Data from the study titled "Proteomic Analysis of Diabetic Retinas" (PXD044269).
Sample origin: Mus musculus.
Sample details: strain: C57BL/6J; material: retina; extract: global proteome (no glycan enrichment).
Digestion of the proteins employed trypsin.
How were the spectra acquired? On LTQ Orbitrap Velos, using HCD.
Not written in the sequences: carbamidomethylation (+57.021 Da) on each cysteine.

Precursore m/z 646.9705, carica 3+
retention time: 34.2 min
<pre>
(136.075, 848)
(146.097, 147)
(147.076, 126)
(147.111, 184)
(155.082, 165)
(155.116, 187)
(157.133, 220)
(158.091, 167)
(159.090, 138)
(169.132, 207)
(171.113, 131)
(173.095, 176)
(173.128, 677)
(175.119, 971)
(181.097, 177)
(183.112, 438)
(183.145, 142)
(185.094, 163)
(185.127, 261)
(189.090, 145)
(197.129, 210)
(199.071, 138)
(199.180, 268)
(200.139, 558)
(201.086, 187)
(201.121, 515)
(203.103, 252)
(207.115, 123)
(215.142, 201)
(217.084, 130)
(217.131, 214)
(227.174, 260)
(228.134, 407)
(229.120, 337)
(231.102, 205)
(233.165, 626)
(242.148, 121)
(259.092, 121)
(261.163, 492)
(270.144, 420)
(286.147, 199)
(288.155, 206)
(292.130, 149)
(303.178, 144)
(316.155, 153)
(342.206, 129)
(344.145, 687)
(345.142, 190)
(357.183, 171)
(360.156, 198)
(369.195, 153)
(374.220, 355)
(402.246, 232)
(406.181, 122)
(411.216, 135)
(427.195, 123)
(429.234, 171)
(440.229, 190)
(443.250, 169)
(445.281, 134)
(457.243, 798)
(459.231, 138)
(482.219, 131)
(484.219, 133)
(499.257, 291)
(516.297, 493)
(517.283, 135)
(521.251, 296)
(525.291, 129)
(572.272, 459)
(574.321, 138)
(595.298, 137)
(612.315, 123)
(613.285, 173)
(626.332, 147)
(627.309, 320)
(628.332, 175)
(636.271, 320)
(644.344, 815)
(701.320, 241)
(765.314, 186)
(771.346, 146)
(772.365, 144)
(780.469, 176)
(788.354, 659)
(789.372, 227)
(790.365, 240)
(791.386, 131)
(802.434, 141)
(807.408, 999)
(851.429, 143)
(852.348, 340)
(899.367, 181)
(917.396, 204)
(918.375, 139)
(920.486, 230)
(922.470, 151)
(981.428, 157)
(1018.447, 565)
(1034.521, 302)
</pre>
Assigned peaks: 175.119 = y1, 788.354 = y7-CH4SO, 1018.447 = y9-CH4SO, 270.144 = b3-H2O, 374.220 = y3, 852.348 = y7, 636.271 = y5, 521.251 = y4, 701.320 = y6-CH4SO, 288.155 = b3, 917.396 = y8-CH4SO, 286.147 = y2-NH3, 765.314 = y6, 613.285 = b6-H2O, 357.183 = y3-NH3, 158.091 = y1-NH3, 303.178 = y2, 147.076 = a2
Suggested sequence: SSLLDDLLTESEDM[+15.9949]AQR
Probability: 99%
Molecular formula: C78H131N21O34S | Theoretical neutral mass: 1937.8888 Da | Mass error: +0.4 ppm | Share of listed intensity explained: 22% | Cleavages seen: 8 of 16 | Protein match: Dynamin-1-like protein (Dnm1l, Q8K1M6) | Position in protein: 693-709 | Taxon: Mus musculus | Residues the ladder does not order: S1-L3, L4-E10
Likely also present: FLLAEESLNIYQNLNR [z=3] - 402.246 = y3, 445.281 = b4, 574.321 = b5, 644.344 = y5, 807.408 = y6